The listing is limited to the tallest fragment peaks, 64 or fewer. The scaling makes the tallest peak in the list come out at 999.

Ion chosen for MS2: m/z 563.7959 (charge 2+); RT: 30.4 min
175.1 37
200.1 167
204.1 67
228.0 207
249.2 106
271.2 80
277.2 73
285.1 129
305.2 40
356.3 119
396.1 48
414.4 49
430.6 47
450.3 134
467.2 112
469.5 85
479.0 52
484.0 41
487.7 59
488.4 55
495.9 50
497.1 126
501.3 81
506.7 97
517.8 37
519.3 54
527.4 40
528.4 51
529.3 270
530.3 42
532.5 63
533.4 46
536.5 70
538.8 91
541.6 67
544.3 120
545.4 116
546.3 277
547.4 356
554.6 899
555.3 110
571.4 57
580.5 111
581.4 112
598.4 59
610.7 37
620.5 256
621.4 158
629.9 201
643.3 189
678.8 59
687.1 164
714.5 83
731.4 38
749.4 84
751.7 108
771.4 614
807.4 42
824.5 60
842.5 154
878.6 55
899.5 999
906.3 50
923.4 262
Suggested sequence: [Carbamidomethyl]-GLGAGANPEVGK
Certainty: 75%
Also possible: -
Peaks accounted for:
175.1 37 unassigned
200.1 167 a2
204.1 67 y2
228.0 207 b2
249.2 106 unassigned
271.2 80 unassigned
277.2 73 unassigned
285.1 129 b3
305.2 40 unassigned
356.3 119 b4
396.1 48 unassigned
414.4 49 unassigned
430.6 47 unassigned
450.3 134 y10++
467.2 112 unassigned
469.5 85 unassigned
479.0 52 unassigned
484.0 41 unassigned
487.7 59 unassigned
488.4 55 unassigned
495.9 50 unassigned
497.1 126 unassigned
501.3 81 unassigned
506.7 97 y11++
517.8 37 unassigned
519.3 54 unassigned
527.4 40 unassigned
528.4 51 unassigned
529.3 270 y5
530.3 42 y5 isotope
532.5 63 unassigned
533.4 46 unassigned
536.5 70 unassigned
538.8 91 unassigned
541.6 67 unassigned
544.3 120 unassigned
545.4 116 unassigned
546.3 277 unassigned
547.4 356 unassigned
554.6 899 parent-H2O++
555.3 110 unassigned
571.4 57 unassigned
580.5 111 unassigned
581.4 112 unassigned
598.4 59 b7
610.7 37 unassigned
620.5 256 unassigned
621.4 158 unassigned
629.9 201 unassigned
643.3 189 y6
678.8 59 unassigned
687.1 164 unassigned
714.5 83 y7
731.4 38 unassigned
749.4 84 unassigned
751.7 108 unassigned
771.4 614 y8
807.4 42 b9-NH3
824.5 60 unassigned
842.5 154 y9
878.6 55 unassigned
899.5 999 y10
906.3 50 b10-NH3
923.4 262 b10

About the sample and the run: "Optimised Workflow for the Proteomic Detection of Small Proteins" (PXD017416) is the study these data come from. Sample source (organism): Bacillus subtilis subsp. subtilis str. 168. Conditions of this sample: strain: 168 trp+; material: cells; extract: trypsin digest; method: LTQ Orbitrap Elite, CID. Proteolysis was carried out with trypsin. Fragmentation method: CID. Fragment tolerance: 0.5 m/z.